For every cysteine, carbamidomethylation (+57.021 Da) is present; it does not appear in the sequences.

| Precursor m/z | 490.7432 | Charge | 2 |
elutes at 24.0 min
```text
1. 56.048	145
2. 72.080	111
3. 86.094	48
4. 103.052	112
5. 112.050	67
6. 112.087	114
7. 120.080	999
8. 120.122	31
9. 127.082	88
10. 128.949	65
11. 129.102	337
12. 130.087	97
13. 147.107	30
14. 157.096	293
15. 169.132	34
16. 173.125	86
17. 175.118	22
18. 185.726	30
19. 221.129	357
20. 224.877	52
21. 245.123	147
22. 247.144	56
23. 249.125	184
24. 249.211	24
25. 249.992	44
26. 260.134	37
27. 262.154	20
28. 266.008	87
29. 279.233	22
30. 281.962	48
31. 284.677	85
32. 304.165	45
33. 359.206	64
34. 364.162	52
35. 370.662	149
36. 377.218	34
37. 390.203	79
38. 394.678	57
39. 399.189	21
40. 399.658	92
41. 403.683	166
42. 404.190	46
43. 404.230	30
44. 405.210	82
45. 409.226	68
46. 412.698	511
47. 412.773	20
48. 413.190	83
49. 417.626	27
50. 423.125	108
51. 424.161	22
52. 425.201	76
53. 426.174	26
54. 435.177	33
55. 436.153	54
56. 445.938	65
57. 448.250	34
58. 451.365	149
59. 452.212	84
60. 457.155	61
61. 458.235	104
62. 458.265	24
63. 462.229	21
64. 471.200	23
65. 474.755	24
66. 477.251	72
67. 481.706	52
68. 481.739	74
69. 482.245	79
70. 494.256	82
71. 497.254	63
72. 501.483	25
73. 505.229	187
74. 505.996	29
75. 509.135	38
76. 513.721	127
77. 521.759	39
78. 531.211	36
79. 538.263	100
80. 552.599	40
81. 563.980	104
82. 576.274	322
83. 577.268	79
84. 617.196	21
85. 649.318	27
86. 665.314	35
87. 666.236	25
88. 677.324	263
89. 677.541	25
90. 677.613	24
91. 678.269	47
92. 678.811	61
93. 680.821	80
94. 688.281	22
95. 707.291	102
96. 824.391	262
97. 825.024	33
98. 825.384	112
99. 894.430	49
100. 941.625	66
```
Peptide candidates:
1. GVFTADQSR, probability 99%
Modified residues: none
Intensity explained: 46%
Backbone bonds with an ion: 8 of 8
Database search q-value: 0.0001
From protein: Imidazolonepropionase (hutI, I3RB42)
Protein's organism: Haloferax mediterranei
Precursor neutral mass: 979.472 Da
Residues whose order the peaks leave open: none
Peak labels:
120.08,imm. F
412.70,y7++
129.10,a2+
576.27,y5+
157.10,b2+
677.32,y6+
824.39,y7+
505.23,y4+
245.12,y2-NH3+
112.09,imm. R-NH3
72.08,imm. V
458.24,b5-H2O+
405.21,b4+
390.20,y3+
482.25,parent-H2O++ M+1
481.74,parent-H2O++
247.14,internal VF
404.19,y7-NH3++
304.17,b3+
377.22,a4+
175.12,y1+
462.23,y8++
262.15,y2+

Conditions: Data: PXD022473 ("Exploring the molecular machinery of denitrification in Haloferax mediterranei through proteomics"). Material from Haloferax mediterranei ATCC 33500 was analysed. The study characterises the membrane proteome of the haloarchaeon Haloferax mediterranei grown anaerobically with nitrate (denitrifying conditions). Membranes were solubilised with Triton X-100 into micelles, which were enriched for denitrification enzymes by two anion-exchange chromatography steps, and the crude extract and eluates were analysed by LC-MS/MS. Recorded for this sample: strain: R-4 (ATCC 33500); material: membrane fraction (detergent micelles); genotype: wild type; treatment: anaerobic with 50 mM nitrate (denitrifying); time: 6 days anaerobic incubation; medium: 20% salt water with 0.5% yeast extract; extract: Triton X-100 solubilised membrane proteins; method: reversed-phase peptide LC, positive ESI QTOF, Auto MS/MS. The protease used was trypsin. How were the ions fragmented? By CID.